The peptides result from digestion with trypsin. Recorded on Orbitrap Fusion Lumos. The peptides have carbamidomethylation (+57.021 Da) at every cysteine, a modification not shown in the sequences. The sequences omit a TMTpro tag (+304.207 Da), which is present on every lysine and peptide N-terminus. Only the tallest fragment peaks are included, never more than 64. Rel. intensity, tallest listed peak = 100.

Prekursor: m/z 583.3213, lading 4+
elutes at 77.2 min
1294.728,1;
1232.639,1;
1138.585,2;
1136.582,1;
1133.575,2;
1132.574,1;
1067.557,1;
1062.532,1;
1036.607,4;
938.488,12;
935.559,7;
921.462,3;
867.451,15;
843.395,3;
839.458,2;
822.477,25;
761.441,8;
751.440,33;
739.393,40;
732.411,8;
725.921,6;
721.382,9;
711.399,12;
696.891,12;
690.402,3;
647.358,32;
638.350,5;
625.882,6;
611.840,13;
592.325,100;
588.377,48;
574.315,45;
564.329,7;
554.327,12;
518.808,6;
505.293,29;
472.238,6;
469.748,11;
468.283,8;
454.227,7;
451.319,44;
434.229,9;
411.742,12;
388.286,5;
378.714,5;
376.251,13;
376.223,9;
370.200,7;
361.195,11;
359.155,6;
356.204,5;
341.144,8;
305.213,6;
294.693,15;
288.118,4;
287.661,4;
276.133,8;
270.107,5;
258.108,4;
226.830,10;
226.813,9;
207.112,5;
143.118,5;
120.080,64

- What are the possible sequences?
  - AESFQAVADATLAYHK: firm, 99%

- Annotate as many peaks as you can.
  120.080,imm(F)
258.108,internal ADA
270.107,internal DAT-H2O
276.133,internal FQ
288.118,internal DAT
294.693,y2++
305.213,intact tag
359.155,internal ADAT
376.223,y3++
376.251,b1
411.742,y4++
451.319,y1
468.283,y5++
505.293,b2
518.808,y6++
554.327,y7++
564.329,a3
574.315,b3-H2O
588.377,y2
592.325,b3
611.840,y8++
638.350,y9-H2O++
647.358,y9++
696.891,y10++
711.399,a4
721.382,b4-H2O
732.411,y11++
739.393,b4
751.440,y3
822.477,y4
839.458,a5
867.451,b5
921.462,b6-NH3
935.559,y5
938.488,b6
1036.607,y6

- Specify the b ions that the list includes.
  b1, b2, b3, b4, b5 and b6.

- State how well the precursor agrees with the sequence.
  The calculated m/z equals 583.3214; accordingly, the error equals -0.1 ppm.